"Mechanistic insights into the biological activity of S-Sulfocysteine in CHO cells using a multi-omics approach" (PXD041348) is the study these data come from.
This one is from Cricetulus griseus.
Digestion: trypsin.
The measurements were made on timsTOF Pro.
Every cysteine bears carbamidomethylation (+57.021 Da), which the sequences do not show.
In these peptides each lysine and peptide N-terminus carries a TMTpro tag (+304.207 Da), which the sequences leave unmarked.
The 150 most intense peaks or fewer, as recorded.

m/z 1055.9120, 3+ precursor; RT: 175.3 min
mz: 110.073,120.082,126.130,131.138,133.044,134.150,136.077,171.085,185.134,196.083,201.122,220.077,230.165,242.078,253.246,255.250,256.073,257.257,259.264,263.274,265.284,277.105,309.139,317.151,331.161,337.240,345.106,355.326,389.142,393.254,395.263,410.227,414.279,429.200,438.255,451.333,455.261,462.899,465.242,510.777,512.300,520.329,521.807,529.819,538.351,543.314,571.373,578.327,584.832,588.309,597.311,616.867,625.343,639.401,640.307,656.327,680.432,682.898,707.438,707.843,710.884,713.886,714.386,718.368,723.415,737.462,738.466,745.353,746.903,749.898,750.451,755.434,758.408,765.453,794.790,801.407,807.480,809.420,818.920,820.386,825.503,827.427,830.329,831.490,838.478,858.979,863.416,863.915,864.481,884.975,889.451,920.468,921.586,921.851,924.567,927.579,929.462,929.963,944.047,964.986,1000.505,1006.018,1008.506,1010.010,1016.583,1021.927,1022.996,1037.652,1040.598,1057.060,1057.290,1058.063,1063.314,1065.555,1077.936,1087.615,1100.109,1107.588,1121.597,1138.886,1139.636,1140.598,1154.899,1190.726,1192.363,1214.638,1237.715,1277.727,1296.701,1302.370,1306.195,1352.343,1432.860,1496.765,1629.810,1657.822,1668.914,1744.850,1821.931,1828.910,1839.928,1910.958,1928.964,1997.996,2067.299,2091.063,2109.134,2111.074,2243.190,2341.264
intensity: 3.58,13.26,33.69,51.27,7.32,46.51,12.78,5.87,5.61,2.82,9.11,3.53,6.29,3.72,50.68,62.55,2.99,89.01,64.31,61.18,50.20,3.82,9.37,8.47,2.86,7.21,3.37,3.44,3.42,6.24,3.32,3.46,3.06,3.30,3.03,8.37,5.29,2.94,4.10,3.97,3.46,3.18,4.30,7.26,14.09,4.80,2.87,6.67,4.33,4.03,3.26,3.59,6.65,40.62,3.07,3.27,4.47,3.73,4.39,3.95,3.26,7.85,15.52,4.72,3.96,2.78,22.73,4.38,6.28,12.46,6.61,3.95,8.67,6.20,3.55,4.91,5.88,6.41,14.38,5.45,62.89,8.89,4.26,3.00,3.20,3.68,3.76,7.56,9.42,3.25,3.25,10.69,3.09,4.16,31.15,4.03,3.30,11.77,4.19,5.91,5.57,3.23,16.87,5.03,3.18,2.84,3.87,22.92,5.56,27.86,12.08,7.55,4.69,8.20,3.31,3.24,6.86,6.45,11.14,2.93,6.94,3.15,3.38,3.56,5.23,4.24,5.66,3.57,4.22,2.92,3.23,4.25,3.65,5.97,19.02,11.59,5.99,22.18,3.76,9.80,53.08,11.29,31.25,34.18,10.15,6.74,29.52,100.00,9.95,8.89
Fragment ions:
538.35	y2 +SK
639.40	y3 +T
738.47	y4 +V
825.50	y5 +S
924.57	y6 +V
1037.65	y7 +L
755.43	b4
1040.60	b7 +ATL
584.83	b8++ +Q
713.89	b10++ +EE
1657.82	b12 +AC
1744.85	b13 +S
929.46	b14++ +L
1928.96	b15 +A
964.99	b15++
1008.51	b16++ +S
1121.60	b18++ +LL
2341.26	b19 +V
1214.64	b20++ +S
807.48	y5-H2O
2109.13	y17-NH3
455.26	b6-H2O++
863.92	b13-H2O++
1839.93	b14-H2O
920.47	b14-H2O++
1910.96	b15-H2O
1998.00	b16-H2O
2111.07	b17-H2O
1306.20	b22-NH3++
414.28	a1
201.12	int. SL
110.07	imm H
133.04	imm C(cam)
126.13	tag reporter
131.14	tag reporter
134.15	tag reporter
Assignment: HVVDATLQEEACSLASLLVSVTSK
Assignment confidence: very strong
Modifications: only the fixed ones; Molecular formula: C125[13C]14H235N31[15N]4O45S; Mass error: -3.4 ppm; Intensity explained: 43%; Bonds covered: 15 of 23; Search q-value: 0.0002; Order not shown by the fragments: H1-D4, A5-L7, A11-C12, S23-K24